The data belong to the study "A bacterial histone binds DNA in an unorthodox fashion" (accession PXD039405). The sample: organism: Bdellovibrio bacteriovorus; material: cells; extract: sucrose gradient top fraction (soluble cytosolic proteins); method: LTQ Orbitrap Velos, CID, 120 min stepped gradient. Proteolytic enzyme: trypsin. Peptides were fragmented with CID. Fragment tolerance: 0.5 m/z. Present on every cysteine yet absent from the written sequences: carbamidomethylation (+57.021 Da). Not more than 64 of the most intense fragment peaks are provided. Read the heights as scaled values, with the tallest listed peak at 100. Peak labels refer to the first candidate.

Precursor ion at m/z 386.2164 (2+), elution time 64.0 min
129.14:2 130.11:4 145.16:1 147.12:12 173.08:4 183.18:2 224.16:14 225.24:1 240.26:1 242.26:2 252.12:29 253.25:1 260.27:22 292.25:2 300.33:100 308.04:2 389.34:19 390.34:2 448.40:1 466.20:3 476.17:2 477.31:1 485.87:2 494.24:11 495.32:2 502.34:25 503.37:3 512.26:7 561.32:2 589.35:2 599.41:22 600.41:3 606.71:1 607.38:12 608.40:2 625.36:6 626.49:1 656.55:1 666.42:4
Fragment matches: 129.14 is y1-18, 130.11 is y1-17, 147.12 is y1, 173.08 is b2, 252.12 is b3-18, 260.27 is y2, 300.33 is y5(2+), 389.34 is y3, 390.34 is y3 isotope, 494.24 is b5-18, 495.32 is b5-18 isotope, 502.34 is y4, 503.37 is y4 isotope, 512.26 is b5, 599.41 is y5, 600.41 is y5 isotope, 607.38 is b6-18, 608.40 is b6-18 isotope, 625.36 is b6, 626.49 is b6 isotope
Proposed sequence: DGPIELK
Match probability: 99%
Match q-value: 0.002; Source protein: AMP-ligase (B9G79_03625, A0A1Z3N5G0); Position in protein: 615-621; Protein's organism: Bdellovibrio bacteriovorus; Stretches of unproven order: D1-G2